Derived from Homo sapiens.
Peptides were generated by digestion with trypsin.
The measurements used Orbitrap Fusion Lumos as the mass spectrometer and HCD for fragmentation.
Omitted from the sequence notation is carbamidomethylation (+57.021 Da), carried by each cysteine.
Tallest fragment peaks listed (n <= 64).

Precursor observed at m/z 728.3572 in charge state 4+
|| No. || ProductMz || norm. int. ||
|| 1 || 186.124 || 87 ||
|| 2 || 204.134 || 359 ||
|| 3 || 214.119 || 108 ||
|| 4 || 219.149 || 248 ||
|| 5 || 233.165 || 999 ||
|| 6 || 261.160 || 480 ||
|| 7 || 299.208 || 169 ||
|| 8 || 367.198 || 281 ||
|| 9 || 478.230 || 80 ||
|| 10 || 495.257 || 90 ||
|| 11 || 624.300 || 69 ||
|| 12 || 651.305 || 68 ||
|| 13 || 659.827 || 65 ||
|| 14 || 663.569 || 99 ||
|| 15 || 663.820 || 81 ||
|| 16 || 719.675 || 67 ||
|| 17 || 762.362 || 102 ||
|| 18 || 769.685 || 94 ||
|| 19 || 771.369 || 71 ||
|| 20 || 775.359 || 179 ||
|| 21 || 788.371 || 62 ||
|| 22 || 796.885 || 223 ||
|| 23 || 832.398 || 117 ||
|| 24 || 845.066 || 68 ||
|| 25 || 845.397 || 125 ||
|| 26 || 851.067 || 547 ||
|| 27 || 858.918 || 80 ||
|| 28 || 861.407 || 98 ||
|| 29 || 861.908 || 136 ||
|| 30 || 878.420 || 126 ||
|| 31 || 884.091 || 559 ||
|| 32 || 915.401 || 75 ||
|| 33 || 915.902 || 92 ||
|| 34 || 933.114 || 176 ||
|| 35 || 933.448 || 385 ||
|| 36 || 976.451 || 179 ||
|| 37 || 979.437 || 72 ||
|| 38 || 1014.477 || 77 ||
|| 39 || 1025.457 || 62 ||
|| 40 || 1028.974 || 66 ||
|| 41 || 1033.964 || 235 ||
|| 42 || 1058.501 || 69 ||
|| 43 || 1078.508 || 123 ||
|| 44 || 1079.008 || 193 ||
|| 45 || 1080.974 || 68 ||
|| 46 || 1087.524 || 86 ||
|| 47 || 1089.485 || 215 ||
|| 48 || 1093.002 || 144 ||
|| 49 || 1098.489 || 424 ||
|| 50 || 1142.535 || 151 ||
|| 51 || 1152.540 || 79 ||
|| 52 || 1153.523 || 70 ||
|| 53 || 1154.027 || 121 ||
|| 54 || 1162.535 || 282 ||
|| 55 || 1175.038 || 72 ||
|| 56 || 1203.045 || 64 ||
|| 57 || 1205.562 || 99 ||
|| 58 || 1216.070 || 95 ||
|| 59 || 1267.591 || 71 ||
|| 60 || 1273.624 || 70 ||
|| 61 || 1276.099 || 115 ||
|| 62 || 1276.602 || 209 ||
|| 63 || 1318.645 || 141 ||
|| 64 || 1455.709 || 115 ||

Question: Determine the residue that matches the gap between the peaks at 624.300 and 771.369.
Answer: The distance between the peaks is 147.069, which fits the residue mass of phenylalanine (F), 147.068.

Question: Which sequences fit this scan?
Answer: {"IFVGGIKEDTEEHHLRDYFEQYGK": 0.99}

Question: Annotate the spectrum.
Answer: [(186.124, "y2-H2O"), (204.134, "y2"), (214.119, "int(VGG)"), (233.165, "a2"), (261.160, "b2"), (299.208, "int(GIK)"), (367.198, "y3"), (478.230, "y4-NH3"), (495.257, "y4"), (624.300, "y5"), (651.305, "y15³⁺"), (659.827, "b12²⁺"), (771.369, "y6"), (775.359, "y18³⁺"), (788.371, "b14-NH3²⁺"), (796.885, "b14²⁺"), (851.067, "y21³⁺"), (861.407, "y13²⁺"), (861.908, "y13²⁺ isotope"), (884.091, "y22³⁺"), (933.114, "y23³⁺"), (933.448, "y23³⁺ isotope"), (976.451, "y15²⁺"), (1025.457, "y16-NH3²⁺"), (1033.964, "y16²⁺"), (1089.485, "y17-H2O²⁺"), (1098.489, "y17²⁺"), (1153.523, "y18-H2O²⁺"), (1154.027, "y18-NH3²⁺"), (1162.535, "y18²⁺"), (1205.562, "y9"), (1267.591, "y21-NH3²⁺"), (1276.099, "y21²⁺"), (1276.602, "y21²⁺ isotope"), (1318.645, "b12"), (1455.709, "b13")]

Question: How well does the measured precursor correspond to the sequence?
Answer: Referenced to the computed m/z of 728.3569, the error is +0.4 ppm.